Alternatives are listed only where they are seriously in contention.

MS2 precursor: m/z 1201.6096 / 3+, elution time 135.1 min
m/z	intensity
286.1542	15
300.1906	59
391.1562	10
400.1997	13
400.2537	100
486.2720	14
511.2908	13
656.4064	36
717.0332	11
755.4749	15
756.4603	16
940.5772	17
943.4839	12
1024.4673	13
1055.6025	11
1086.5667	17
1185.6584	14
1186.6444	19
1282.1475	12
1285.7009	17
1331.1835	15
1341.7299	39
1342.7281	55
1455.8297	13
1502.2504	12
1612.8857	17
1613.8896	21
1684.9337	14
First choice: TVVWNGPMGVFENPDFQAGTIGVMDAIVKQ[Deamidated]PGVK, 60%; else something else, 40%
Measured neutral mass: 3601.807 Da
Explained peaks:
286.1542	15	internal VW
300.1906	59	b(3)+
391.1562	10	?
400.1997	13	internal VWN
400.2537	100	y(4)+
486.2720	14	b(4)+
511.2908	13	?
656.4064	36	?
717.0332	11	?
755.4749	15	?
756.4603	16	y(7)+
940.5772	17	y(9)+
943.4839	12	?
1024.4673	13	?
1055.6025	11	y(10)+
1086.5667	17	y(21)++
1185.6584	14	?
1186.6444	19	y(11)+
1282.1475	12	?
1285.7009	17	y(12)+
1331.1835	15	y(25)++
1341.7299	39	?
1342.7281	55	y(13)+
1455.8297	13	y(14)+
1502.2504	12	y(29)++
1612.8857	17	?
1613.8896	21	y(16)+
1684.9337	14	y(17)+

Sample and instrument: The sample under study is from Streptococcus mutans serotype C. Sample details: material: cytoplasmic membrane; medium: Terleckyj defined medium; genotype: srtA deletion. Proteins were subjected to digestion with trypsin. Instrument: Q Exactive HF.